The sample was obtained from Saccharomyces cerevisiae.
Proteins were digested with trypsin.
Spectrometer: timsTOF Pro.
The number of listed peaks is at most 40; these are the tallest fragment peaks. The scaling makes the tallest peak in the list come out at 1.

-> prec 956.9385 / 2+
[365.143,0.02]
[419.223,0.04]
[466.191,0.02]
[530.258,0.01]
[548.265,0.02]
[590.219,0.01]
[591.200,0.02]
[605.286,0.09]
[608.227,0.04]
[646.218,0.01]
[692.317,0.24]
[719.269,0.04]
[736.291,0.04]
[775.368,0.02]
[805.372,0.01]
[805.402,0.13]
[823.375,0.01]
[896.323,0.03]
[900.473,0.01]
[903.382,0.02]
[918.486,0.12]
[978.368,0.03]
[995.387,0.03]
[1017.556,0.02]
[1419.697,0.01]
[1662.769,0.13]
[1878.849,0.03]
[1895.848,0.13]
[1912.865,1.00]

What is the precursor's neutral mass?
Taking the proton mass 1.00728 off the m/z and then multiplying by 2 gives 1911.862 Da.

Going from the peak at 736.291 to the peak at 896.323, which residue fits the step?
Measured gap 160.032 versus residue mass 160.031: a match to cysteine (C) with carbamidomethylation.

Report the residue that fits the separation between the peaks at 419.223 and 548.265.
The gap is 129.042, which matches glutamate (E), residue mass 129.043.

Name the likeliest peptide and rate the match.
1. SYNENQC[Carbamidomethyl]VIISGESGAGK (very strong, 99%)

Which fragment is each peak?
1912.865	precursor+
692.317	y8+
805.402	y9+
1662.769	y16+
918.486	y10+
605.286	y7+
608.227	b5+
419.223	y5+
736.291	b6+
719.269	b6-NH3+
995.387	b8+
978.368	b8-NH3+
896.323	b7+
548.265	y6+
591.200	b5-NH3+
365.143	b3+
1017.556	y11+
823.375	y16-NH3++
530.258	y6-H2O+
1419.697	y14+
590.219	b5-H2O+
900.473	y10-H2O+

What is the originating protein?
Myosin-3 (MYO3, P36006), residues 118 to 135; number of other genes with the same peptide: 1.

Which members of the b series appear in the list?
b3, b5, b6, b7 and b8.